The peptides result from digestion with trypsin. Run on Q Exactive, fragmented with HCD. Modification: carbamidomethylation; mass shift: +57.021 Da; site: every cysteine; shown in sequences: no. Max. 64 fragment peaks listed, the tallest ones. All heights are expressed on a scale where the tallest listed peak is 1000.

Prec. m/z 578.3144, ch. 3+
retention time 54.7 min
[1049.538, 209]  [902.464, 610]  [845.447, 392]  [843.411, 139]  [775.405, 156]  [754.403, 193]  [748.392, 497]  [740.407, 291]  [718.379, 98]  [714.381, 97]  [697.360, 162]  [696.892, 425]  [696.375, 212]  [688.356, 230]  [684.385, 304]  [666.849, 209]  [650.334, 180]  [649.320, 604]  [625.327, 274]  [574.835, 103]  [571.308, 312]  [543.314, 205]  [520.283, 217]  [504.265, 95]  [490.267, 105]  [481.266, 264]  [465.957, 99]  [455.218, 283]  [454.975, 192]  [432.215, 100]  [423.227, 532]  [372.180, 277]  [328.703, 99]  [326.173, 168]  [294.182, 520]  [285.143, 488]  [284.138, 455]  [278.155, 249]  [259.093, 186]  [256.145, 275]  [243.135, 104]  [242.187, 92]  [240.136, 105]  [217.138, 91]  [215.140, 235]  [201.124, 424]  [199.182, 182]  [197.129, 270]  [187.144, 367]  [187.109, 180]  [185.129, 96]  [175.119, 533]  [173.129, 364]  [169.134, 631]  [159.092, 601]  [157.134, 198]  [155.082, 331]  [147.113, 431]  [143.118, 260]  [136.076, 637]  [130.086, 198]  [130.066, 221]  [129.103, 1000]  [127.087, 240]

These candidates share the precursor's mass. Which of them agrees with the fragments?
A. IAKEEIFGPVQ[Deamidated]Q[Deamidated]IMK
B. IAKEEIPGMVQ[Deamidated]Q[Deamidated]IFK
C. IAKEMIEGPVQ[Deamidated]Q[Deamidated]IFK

Answer: A
The number of matched b and y ions is 12 for A, 6 for B and 3 for C.

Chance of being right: 0.99
Identified fragments:
- 129.103: y_1-H2O
- 130.086: y_1-NH3
- 147.113: y_1
- 157.134: a_2
- 185.129: b_2
- 278.155: y_2
- 326.173: internal PVQ[Deamidated]
- 372.180: internal EEI
- 423.227: y_7++
- 455.218: internal PVQ[Deamidated]Q[Deamidated]
- 520.283: y_4
- 543.314: a_5
- 571.308: b_5
- 649.320: y_5
- 684.385: b_6
- 748.392: y_6
- 845.447: y_7
- 902.464: y_8
- 1049.538: y_9